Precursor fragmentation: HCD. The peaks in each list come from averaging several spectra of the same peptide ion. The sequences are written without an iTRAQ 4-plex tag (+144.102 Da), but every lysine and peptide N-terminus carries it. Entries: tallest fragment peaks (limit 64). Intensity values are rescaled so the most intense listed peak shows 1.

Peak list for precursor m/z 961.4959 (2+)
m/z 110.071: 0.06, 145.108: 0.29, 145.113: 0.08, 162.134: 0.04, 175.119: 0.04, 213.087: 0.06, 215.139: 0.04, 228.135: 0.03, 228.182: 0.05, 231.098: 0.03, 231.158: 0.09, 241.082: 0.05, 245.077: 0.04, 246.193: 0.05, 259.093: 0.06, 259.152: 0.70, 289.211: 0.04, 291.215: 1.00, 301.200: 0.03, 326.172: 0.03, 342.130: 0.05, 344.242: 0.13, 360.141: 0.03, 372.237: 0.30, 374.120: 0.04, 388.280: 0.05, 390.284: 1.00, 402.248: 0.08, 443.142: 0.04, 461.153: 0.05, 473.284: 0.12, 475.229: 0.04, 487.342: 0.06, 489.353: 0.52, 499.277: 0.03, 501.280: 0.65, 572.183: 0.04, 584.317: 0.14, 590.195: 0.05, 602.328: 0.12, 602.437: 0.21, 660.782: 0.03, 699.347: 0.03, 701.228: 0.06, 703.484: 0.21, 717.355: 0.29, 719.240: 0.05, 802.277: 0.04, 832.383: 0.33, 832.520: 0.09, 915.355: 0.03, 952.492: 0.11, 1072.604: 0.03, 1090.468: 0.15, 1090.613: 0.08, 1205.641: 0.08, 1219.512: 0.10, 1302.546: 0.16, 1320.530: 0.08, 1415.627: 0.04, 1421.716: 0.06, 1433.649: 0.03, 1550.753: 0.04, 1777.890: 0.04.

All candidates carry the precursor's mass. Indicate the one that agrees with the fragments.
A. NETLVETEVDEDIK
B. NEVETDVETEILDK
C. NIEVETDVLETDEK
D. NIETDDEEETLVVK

D

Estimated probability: 0.99
Annotation: 145.108 [tag ion], 213.087 [ET-H2O internal], 215.139 [TL internal], 231.098 [ET internal], 231.158 [a1], 241.082 [EE-H2O internal], 245.077 [DE internal], 259.093 [EE internal], 259.152 [b1], 291.215 [y1], 342.130 [EET-H2O internal], 344.242 [a2], 360.141 [EET internal], 372.237 [b2], 374.120 [DEE internal], 390.284 [y2], 461.153 [ETDD internal], 473.284 [a3], 489.353 [y3], 501.280 [b3], 584.317 [b4-H2O], 602.328 [b4], 602.437 [y4], 699.347 [b5-H2O], 703.484 [y5], 717.355 [b5], 832.383 [b6], 832.520 [y6], 952.492 [precursor-H2O++], 1072.604 [y8-H2O], 1090.468 [b8], 1090.613 [y8], 1205.641 [y9], 1219.512 [b9], 1302.546 [b10-H2O], 1415.627 [b11-H2O], 1421.716 [y11], 1433.649 [b11], 1550.753 [y12]